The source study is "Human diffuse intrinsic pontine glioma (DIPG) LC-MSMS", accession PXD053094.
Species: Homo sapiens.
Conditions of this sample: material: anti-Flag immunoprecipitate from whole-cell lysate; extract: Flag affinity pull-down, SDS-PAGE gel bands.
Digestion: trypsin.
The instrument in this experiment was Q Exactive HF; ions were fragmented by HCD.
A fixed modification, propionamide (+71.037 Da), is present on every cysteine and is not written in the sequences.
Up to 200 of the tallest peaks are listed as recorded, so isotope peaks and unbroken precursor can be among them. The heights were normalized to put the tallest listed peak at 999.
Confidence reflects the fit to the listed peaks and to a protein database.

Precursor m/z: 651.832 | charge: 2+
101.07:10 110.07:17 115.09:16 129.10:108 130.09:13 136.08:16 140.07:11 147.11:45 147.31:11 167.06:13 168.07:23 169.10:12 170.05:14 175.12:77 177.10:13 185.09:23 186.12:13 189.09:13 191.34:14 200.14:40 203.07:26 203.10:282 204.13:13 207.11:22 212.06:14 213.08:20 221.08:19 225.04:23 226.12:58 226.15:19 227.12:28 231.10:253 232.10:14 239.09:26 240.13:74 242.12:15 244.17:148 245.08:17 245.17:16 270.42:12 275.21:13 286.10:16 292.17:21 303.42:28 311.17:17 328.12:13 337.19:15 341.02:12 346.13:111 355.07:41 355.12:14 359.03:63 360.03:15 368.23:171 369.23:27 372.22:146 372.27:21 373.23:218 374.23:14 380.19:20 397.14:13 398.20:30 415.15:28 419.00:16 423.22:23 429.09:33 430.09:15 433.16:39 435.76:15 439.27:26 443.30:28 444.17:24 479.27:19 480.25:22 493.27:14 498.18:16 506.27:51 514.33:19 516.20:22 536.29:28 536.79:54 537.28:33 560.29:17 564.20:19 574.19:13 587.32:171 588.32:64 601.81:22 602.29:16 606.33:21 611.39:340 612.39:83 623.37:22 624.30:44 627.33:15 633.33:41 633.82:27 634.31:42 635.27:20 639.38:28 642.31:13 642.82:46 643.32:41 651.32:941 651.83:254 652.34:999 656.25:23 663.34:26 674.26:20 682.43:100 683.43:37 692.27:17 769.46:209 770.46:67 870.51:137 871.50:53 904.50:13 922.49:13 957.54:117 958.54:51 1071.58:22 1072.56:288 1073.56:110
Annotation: y1 +K (147.11); y2 +P (244.17); y4 +AK (443.30); y6 +PA (611.39); y7 +A (682.43); y8 +S (769.46); y9 +T (870.51); y9^2 (435.76); y10 +S (957.54); y10^2 (479.27); y11 +N[+0.9840] (1072.56); y11^2 (536.79); b2 +TE (231.10); b3 +N[+0.9840] (346.13); b4 +S (433.16); b7 +TSA (692.27); y1-18 (129.10); y1-17 (130.09); y2-18 (226.15); b2-18 (213.08); b3-18 (328.12); b4-18 (415.15); b5-18 (516.20); b7-18 (674.26); a2 (203.10); precursor-18^2 (642.82); precursor^2 (651.83); AP internal (169.10); ST internal (189.09); AK internal (200.14); N[+0.9840]S internal (203.07); APA internal (240.13); EN[+0.9840] internal (245.08); APAA internal (311.17); PAAK internal (368.23); b2 iso1 (232.10); y2 iso1 (245.17); PAAK internal iso1 (369.23); y6 iso1 (612.39); precursor-18^2 iso1 (643.32); y7 iso1 (683.43); y8 iso1 (770.46); y9 iso1 (871.50); y10 iso1 (958.54); y11 iso1 (1073.56)
Assignment: TEN[+0.9840]STSAPAAKPK
Confidence in the match: near certain, 99%
Other possibilities: none close
Modifications: deamidation on N3; Theoretical neutral mass: 1301.6463 Da; Bond coverage: 9 of 12; Protein match: Histone H1.0 (H1-0, P07305); Stretches of unproven order: T1-E2, P8-A9, A10-K11